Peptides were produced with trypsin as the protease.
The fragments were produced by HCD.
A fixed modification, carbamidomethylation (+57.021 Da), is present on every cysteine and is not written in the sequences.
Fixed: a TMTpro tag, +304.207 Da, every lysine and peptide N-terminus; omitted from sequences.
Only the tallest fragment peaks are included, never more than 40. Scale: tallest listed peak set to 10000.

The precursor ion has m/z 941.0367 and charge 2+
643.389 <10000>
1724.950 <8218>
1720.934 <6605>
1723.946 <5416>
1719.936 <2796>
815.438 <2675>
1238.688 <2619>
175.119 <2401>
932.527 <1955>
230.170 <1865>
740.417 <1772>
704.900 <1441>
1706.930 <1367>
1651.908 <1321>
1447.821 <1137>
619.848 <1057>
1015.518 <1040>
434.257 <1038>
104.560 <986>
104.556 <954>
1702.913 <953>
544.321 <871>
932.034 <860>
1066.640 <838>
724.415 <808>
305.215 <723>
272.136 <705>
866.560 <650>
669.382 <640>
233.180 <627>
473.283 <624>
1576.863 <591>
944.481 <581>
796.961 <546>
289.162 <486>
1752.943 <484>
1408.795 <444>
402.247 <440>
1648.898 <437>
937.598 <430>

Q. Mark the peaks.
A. 175.119 (y1), 272.136 (y2-17), 289.162 (y2), 305.215 (tag ion), 402.247 (y3), 434.257 (b1), 473.283 (y4), 544.321 (y5), 619.848 (b6(2+)), 643.389 (y6), 669.382 (b7(2+)), 704.900 (b8(2+)), 724.415 (y11(2+)), 740.417 (b9(2+)), 796.961 (b10(2+)), 815.438 (y8), 866.560 (b2), 932.034 (prec-18(2+)), 932.527 (prec-17(2+)), 937.598 (b3), 944.481 (y9), 1015.518 (y10), 1066.640 (b4), 1238.688 (b6), 1408.795 (b8), 1447.821 (y11)

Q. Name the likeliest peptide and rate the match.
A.
- EKAEGDVAALNR 99%

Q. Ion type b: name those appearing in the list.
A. b1, b2, b3, b4, b6, b7, b8, b9 and b10.

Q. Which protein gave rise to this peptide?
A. Tropomyosin alpha-4 chain (TPM4, P67936, Homo sapiens), residues 43 to 54.

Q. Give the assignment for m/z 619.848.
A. The peak at m/z 619.848 belongs to b6(2+), i.e. the first 6 residues (EKAEGD), charge 2+.